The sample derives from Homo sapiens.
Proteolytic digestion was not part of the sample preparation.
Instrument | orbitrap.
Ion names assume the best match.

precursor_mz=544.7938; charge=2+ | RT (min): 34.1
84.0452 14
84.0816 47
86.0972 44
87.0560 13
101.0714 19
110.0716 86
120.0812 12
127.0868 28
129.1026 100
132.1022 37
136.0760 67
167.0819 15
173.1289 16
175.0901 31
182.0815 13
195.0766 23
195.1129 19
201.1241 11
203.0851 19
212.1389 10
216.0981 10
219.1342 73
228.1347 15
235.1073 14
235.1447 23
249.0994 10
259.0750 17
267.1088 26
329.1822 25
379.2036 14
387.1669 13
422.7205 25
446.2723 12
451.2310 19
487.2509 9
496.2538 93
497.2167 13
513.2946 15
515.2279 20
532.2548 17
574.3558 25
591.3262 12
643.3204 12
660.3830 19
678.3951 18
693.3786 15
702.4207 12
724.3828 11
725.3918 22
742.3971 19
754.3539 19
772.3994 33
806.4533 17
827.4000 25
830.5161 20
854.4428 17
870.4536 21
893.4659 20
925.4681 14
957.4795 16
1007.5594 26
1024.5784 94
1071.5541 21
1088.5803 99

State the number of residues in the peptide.
9 residues in total.

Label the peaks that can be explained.
132.10 y1 +L
219.13 y2 +S
574.36 y5 +KVQ
702.42 y6 +Q
830.52 y7 +K
259.08 b2 +(pyro)-QM(ox)
387.17 b3 +K
515.23 b4 +Q
643.32 b5 +K
742.40 b6 +V
870.45 b7 +Q
957.48 b8 +S
201.12 y2-18
329.18 y3-18
195.08 b2-64
451.23 b4-64
497.22 b4-18
678.40 b6-64
724.38 b6-18
806.45 b7-64
84.05 a1
1088.58 p
84.08 immonium K-17
86.10 immonium L/I
101.07 immonium Q

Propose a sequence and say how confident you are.
(pyro)-QM(ox)KQKVQSL
Probability: 0.99

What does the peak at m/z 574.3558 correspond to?
It is y5 at m/z 574.3558: the last 5 residues (KVQSL), charge 1+.